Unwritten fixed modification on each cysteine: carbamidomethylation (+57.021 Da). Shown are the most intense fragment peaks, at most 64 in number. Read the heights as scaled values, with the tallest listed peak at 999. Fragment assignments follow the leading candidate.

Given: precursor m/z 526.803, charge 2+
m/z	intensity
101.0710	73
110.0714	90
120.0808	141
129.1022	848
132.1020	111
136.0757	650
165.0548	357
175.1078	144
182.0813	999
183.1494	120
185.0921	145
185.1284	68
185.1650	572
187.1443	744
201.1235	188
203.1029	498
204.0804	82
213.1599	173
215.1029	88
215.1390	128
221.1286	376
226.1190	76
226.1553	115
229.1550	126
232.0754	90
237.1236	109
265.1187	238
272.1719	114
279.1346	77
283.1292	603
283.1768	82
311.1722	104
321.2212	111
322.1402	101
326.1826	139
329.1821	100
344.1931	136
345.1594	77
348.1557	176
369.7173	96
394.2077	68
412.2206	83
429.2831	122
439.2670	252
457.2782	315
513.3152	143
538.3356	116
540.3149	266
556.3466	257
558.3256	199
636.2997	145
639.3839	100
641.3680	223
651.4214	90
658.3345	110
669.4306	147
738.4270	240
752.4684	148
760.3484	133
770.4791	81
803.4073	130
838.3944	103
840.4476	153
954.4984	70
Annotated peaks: y(1) at 182.0813; y(2) at 283.1292; y(8) at 840.4476; b(2) at 213.1599; b(6) at 556.3466; b(7) at 669.4306; b(8) at 770.4791; y(2)-H2O at 265.1187; b(6)-H2O at 538.3356; b(7)-H2O at 651.4214; b(8)-H2O at 752.4684; a(2) at 185.1650; internal-GGTI at 329.1821; internal-KGGT at 344.1931; imm. Y at 136.0757
Suggested sequence: LVKGGTITTY, confident
Formula: C48H81N11O15 | Calculated mass: 1051.5914 Da | Order not shown by the fragments: L1-V2, K3-T6

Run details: Sample: Caenorhabditis elegans. Experimental condition: strain: syp-4::ha(ie29); gfp::cosa-1(meIs8); genotype: HA-tagged SYP-4, GFP-tagged COSA-1; material: meiotic nuclei from germline; time: young adult (48 hours after L1); medium: peptone-enriched nematode growth medium with E. coli OP50; treatment: bait: anti-HA antibody (SYP-4::HA); extract: anti-HA immunoprecipitation, in-gel digestion. Digestion was done with chymotrypsin.